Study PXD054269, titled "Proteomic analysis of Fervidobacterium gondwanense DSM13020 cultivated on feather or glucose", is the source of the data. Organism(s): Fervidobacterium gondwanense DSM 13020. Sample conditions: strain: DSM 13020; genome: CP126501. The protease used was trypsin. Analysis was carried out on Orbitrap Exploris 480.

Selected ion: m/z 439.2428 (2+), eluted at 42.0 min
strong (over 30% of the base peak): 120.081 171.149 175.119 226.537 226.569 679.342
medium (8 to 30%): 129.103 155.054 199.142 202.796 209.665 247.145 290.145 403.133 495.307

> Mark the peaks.
679.342 = y5+; 171.149 = a2+; 120.081 = immonium F; 175.119 = y1+; 290.145 = y2+; 199.142 = b2+; 247.145 = int VF

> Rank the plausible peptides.
VVFIEDR, 90%

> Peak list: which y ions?
y1, y2 and y5.

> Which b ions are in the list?
b2.

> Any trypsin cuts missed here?
No.